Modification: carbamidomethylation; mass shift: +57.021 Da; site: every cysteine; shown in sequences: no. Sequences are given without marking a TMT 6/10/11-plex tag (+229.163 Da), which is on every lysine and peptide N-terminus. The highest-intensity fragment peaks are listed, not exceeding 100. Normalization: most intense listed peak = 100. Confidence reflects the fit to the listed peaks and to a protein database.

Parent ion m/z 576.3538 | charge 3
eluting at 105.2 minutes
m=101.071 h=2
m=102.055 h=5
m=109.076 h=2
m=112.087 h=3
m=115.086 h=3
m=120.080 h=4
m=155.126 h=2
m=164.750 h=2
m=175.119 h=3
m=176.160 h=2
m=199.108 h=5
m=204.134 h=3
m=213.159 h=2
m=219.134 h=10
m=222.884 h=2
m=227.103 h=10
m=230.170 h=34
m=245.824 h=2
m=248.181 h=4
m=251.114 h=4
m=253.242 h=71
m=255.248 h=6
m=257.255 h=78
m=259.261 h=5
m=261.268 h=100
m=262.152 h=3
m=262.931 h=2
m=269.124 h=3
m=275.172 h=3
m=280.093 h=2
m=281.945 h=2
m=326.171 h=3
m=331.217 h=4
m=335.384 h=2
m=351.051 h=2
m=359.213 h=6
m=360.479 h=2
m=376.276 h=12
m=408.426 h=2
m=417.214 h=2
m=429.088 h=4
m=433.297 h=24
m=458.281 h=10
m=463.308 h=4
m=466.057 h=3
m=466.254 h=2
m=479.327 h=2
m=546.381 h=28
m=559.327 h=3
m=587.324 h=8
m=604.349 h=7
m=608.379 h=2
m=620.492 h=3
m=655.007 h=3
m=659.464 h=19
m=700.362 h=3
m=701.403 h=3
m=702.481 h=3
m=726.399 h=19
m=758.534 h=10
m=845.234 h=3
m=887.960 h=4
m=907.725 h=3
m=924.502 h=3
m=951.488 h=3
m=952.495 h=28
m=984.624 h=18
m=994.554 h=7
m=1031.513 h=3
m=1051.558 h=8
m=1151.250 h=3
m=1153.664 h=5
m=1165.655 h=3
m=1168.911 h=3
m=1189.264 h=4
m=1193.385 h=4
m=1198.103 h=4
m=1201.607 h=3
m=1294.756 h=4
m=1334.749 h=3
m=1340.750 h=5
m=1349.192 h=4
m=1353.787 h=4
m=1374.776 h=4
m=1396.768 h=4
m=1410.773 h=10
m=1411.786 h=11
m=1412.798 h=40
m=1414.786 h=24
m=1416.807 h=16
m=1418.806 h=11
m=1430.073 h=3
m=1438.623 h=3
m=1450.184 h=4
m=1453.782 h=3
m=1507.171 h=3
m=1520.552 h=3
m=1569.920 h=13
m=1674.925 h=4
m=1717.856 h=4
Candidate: EVERPEVILGK
Reliability: 99%
Modifications: only the fixed ones
Formula: C72[13C]8H137N17[15N]2O22
Calculated monoisotopic mass: 1726.0395 Da
Error: +0.1 ppm
Intensity explained: 29%
Cleavages seen: 9 of 10
Source protein: Hemicentin (MGAL_10B080493, A0A8B6D6P0)
Species: Mytilus galloprovincialis
Observed mass: 1726.040 Da
Peak identities: cleaved tag 230.170 | b6-NH3 952.495 | y3 546.381 | y2 433.297 | b4-NH3 726.399 | y4 659.464 | y7 984.624 | y1 376.276 | b2 458.281 | y5 758.534 | b3 587.324 | b7-NH3 1051.558 | b1 359.213 | E immonium 102.055 | a1 331.217 | b9 1294.756 | int(PEV) 326.171 | b10-NH3 1334.749 | R-NH3 immonium 112.087 | a3 559.327

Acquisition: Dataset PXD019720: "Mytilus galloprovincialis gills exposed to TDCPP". The sample analysed here came from Mytilus galloprovincialis. Sample conditions: run type: fraction series; material: gills; mixed conditions: control, solvent control (acetone) and TDCPP 10 µg/L at 7 and 28 days; extract: high pH reversed-phase peptide fraction; fraction: fraction 4. Proteins were subjected to digestion with trypsin. The measurements were made on LTQ Orbitrap Elite.